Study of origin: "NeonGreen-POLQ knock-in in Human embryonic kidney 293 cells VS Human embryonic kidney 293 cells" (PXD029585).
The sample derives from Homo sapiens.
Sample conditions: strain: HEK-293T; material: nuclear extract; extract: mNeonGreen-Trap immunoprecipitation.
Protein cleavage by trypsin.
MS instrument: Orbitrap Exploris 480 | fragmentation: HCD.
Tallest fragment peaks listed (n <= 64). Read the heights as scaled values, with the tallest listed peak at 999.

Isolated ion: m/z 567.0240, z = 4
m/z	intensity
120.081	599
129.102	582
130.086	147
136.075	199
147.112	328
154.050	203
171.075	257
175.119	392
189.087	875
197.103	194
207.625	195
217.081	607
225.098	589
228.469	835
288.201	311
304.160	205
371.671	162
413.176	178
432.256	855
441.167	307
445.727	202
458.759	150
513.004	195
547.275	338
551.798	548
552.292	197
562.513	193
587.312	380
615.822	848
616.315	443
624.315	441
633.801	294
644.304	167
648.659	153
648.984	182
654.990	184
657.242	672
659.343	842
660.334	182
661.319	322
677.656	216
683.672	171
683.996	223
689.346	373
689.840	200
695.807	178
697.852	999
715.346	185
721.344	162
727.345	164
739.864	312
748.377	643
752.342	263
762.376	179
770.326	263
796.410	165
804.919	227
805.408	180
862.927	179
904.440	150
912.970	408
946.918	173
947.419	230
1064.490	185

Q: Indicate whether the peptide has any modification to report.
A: None to report.

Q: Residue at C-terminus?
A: Residue: lysine (K).

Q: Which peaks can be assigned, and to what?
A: 697.852 = y11^2, 189.087 = a2, 432.256 = y3, 657.242 = b6, 748.377 = y12^2, 217.081 = b2, 120.081 = imm(F), 225.098 = internal SH, 129.102 = y1-H2O, 624.315 = y10^2, 912.970 = y15^2, 689.346 = y11-NH3^2, 547.275 = y4, 147.112 = y1, 661.319 = y5, 739.864 = y12-NH3^2, 441.167 = b4, 770.326 = b7, 804.919 = y13^2, 207.625 = y3-H2O^2, 513.004 = y17^4, 197.103 = internal SH-CO, 562.513 = prec-H2O^4, 762.376 = y6, 695.807 = b12^2, 413.176 = a4, 683.672 = y17^3, 644.304 = y5-NH3, 796.410 = y13-NH3^2, 904.440 = y15-NH3^2, 130.086 = y1-NH3

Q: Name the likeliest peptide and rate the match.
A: SESHTDLTFSRELTNDERK
Confidence: very high